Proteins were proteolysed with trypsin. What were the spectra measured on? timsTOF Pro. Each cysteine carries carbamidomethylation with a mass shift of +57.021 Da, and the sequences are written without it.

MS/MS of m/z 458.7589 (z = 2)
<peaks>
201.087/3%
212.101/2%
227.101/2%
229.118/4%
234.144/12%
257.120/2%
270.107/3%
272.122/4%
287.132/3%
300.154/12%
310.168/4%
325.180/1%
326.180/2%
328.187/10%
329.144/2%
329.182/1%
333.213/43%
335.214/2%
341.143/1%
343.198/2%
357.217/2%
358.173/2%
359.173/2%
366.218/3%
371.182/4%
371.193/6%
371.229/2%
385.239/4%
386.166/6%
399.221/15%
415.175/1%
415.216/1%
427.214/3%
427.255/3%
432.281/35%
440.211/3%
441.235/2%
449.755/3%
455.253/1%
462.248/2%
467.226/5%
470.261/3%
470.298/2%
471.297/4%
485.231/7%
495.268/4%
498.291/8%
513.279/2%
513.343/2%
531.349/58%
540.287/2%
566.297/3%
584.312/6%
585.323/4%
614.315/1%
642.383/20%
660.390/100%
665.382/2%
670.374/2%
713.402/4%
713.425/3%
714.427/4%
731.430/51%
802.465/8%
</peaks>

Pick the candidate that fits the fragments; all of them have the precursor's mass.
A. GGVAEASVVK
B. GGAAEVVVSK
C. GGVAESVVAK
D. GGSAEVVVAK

B, sequence GGAAEVVVSK. Matched b and y ions: 3 for A, 11 for B, 1 for C and 1 for D.

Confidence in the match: 99%
Annotated peaks: 234.144 [y2]; 333.213 [y3]; 432.281 [y4]; 531.349 [y5]; 660.390 [y6]; 731.430 [y7]; 366.218 [y7^2]; 802.465 [y8]; 257.120 [b4]; 386.166 [b5]; 485.231 [b6]; 513.343 [y5-H2O]; 642.383 [y6-H2O]; 713.425 [y7-H2O]; 357.217 [y7-H2O^2]; 467.226 [b6-H2O]; 566.297 [b7-H2O]; 358.173 [a5]; 449.755 [precursor-H2O^2]; 201.087 [int. AE]; 229.118 [int. EV]; 272.122 [int. AAE]; 300.154 [int. AEV]; 328.187 [int. EVV]; 329.144 [int. GAAE]; 371.193 [int. AAEV]; 399.221 [int. AEVV]; 427.255 [int. EVVV]